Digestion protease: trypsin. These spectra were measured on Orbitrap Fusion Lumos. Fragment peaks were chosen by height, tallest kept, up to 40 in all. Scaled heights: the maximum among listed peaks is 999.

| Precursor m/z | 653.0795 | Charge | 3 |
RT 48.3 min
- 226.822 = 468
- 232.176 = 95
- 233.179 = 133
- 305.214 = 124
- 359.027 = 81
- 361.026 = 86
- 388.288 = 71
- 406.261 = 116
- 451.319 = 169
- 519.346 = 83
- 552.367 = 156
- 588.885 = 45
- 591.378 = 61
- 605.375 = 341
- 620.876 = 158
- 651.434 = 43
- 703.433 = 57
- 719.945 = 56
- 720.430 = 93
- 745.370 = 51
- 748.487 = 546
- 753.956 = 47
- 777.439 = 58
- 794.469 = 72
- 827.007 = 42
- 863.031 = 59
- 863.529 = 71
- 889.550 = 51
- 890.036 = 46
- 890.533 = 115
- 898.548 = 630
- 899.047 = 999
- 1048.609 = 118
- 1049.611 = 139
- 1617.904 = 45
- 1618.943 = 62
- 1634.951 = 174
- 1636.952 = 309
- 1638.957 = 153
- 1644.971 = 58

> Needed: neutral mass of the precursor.
By the relation M = (m/z − 1.00728) × 3, M is 1956.217 Da.

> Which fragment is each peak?
748.487 is y4, 605.375 is b6++, 451.319 is y1, 552.367 is y2, 305.214 is intact tag, 406.261 is b1, 519.346 is b2, 777.439 is b5, 703.433 is b8++, 719.945 is y8++, 753.956 is b9++, 651.434 is y3

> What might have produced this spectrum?
1. [+304.2071]-TLSNGK[+304.2071]PVTK[+304.2071] (99%)

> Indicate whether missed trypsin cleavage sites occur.
No, none.

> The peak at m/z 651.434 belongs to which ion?
The peak at m/z 651.434 comes from y3, that is, the last 3 residues (VTK), charge 1+.

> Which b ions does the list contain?
b1, b2, b5, b6, b8 and b9.